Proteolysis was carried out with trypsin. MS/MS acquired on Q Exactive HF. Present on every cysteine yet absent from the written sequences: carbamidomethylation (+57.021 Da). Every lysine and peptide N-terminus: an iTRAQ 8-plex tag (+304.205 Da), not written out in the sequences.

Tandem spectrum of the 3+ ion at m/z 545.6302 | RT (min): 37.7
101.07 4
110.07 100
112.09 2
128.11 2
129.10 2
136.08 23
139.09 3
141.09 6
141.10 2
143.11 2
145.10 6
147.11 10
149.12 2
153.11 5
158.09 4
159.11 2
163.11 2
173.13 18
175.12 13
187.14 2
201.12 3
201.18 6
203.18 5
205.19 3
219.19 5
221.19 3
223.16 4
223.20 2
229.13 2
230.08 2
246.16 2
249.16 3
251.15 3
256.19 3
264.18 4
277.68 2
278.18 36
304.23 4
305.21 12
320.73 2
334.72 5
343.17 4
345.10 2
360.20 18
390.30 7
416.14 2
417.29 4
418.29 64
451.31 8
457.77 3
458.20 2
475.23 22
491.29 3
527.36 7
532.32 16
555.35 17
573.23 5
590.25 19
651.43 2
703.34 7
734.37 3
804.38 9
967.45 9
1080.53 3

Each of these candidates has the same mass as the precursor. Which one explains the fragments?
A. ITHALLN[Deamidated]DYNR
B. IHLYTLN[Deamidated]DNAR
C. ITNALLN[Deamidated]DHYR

B

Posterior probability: 0.99
Peak annotations: y1 at 175.12, y2 at 246.16, y3 at 360.20, y4 at 475.23, y5 at 590.25, y6 at 703.34, y7 at 804.38, y8 at 967.45, y9 at 1080.53, b1 at 418.29, b2 at 555.35, b2²⁺ at 278.18, b3²⁺ at 334.72, y1-NH3 at 158.09, y2-NH3 at 229.13, y3-NH3 at 343.17, y4-NH3 at 458.20, y5-NH3 at 573.23, b5-H2O²⁺ at 457.77, a1 at 390.30, a2 at 527.36, int HL-CO at 223.16, int DN at 230.08, int HL at 251.15, int N[Deamidated]DN at 345.10, int N[Deamidated]DNA at 416.14, int LYTL at 491.29, Imm-H at 110.07, Imm-R-NH3 at 112.09, Imm-Y at 136.08